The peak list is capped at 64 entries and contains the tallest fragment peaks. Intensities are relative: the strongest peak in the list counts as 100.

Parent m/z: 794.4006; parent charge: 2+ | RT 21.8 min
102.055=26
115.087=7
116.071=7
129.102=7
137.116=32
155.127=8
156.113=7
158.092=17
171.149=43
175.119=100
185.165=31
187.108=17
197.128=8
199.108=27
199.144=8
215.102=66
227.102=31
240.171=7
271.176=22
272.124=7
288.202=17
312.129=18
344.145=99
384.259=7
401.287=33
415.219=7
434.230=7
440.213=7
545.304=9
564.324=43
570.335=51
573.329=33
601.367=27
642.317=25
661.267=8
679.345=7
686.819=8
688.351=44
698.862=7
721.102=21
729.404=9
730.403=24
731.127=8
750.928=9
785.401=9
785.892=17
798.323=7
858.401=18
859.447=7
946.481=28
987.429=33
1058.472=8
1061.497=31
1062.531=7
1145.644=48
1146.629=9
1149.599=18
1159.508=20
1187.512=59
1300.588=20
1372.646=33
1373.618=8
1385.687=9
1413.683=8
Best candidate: VVD[+57.0215]RDSEEAEIIR
ID confidence: medium
Alternatives: -
Interpreted peaks:
175.12 → y1
288.20 → y2
401.29 → y3
601.37 → y5
730.40 → y6
859.45 → y7
946.48 → y8
1061.50 → y9
199.14 → b2
642.32 → b5
858.40 → b7
987.43 → b8
1058.47 → b9
1187.51 → b10
1300.59 → b11
1413.68 → b12
158.09 → y1-17
271.18 → y2-17
384.26 → y3-17
1372.65 → y11-17
686.82 → y11-17^2
171.15 → a2
1385.69 → a12
785.40 → parent-18^2
785.89 → parent-17^2
272.12 → VD[+57.0215] internal
102.06 → immonium E

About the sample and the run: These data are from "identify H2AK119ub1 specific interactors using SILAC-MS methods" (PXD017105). The material is from Homo sapiens. Recorded for this sample: strain: HEK293T; material: nuclear extract pull-down; extract: mononucleosome pull-down, in-gel digest; bait: H2AK119ub1 mononucleosome and unmodified H2A mononucleosome mixed. The proteins had been digested by trypsin. Spectra from Q Exactive, fragmentation method HCD.